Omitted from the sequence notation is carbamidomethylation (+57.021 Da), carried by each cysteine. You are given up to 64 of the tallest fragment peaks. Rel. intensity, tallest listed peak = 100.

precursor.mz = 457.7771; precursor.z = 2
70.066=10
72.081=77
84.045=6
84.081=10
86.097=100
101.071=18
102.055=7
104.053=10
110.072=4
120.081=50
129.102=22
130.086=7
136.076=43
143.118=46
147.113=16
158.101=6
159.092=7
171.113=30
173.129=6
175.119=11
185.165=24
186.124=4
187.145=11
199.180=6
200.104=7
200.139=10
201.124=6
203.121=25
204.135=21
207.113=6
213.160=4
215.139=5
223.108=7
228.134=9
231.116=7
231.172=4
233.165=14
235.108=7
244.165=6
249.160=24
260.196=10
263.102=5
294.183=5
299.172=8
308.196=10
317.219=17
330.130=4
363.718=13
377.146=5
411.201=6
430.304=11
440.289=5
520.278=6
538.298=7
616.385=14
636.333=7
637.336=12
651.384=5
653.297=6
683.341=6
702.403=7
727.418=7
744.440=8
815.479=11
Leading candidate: VAQWLLGK
Confidence: near certain
Close rivals: n/a
Monoisotopic mass: 913.5385 Da | Mass error: +1.2 ppm | Explained intensity: 50% | Bonds covered: 7 of 7 | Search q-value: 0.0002
Ions assigned: imm(V) (72.081), imm(Q-NH3) (84.045), imm(K-NH3) (84.081), imm(L/I) (86.097), imm(Q) (101.071), y1-H2O (129.102), y1-NH3 (130.086), a2 (143.118), y1 (147.113), imm(W) (159.092), b2 (171.113), y2-H2O (186.124), int AQ (200.104), y2 (204.135), b3 (299.172), y3 (317.219), y4 (430.304), y5 (616.385), y6-NH3 (727.418), y6 (744.440), y7 (815.479)

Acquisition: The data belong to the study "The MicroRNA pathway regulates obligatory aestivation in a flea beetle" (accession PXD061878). In terms of species, the sample is from Psylliodes chrysocephalus. Sample conditions: material: whole body, adult females (pool of 4). Proteins were cut into peptides with trypsin. Spectra from Q Exactive, fragmentation method HCD.